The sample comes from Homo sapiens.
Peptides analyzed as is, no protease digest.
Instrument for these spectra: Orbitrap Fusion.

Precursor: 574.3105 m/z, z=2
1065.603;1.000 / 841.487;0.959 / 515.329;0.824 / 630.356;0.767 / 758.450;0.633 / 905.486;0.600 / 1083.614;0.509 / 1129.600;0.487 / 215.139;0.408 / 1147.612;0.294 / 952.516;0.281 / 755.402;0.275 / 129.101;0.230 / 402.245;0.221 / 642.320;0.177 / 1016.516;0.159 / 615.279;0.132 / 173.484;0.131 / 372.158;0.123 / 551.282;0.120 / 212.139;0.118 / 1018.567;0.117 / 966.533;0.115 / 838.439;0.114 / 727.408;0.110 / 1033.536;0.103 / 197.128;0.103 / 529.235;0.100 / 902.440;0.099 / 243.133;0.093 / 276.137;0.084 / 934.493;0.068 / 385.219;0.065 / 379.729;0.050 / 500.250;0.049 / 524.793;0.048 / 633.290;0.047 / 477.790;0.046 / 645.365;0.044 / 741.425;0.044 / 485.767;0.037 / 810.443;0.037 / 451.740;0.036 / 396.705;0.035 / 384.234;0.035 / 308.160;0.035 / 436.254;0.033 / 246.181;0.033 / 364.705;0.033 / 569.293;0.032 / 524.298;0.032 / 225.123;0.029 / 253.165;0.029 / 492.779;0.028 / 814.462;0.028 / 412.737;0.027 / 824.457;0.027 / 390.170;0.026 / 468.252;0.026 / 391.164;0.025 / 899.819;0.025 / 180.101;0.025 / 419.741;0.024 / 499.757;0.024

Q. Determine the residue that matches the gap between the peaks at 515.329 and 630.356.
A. The two peaks differ by 115.027; this matches aspartate (D), residue mass 115.027.

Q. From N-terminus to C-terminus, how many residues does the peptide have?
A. 9 amino acid residues.

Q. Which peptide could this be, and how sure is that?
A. EIM[Oxidation]KDIRNL (secure)

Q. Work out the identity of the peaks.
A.
- a2, 215.139
- b2-H2O, 225.123
- b2, 243.133
- internal M[Oxidation]K, 276.137
- b3-H2O, 372.158
- y6++, 379.729
- y3-H2O, 384.234
- y3-NH3, 385.219
- b3, 390.170
- internal M[Oxidation]KD, 391.164
- y3, 402.245
- b7++, 451.740
- b8-H2O++, 499.757
- b4-H2O, 500.250
- y4, 515.329
- b5-CH4SO, 569.293
- b5-H2O, 615.279
- y5, 630.356
- b5, 633.290
- y6-NH3, 741.425
- y6, 758.450
- y7-CH4SO, 841.487
- y7, 905.486
- b8-CH4SO, 952.516
- b8, 1016.516
- y8, 1018.567
- parent, 1147.612
Likely also present: RQEDLIM[Oxidation]KV, 2+, precursor 574.31. Ions: y2 246.181, b4 529.235, b5 642.320, b6 755.402, b7 902.440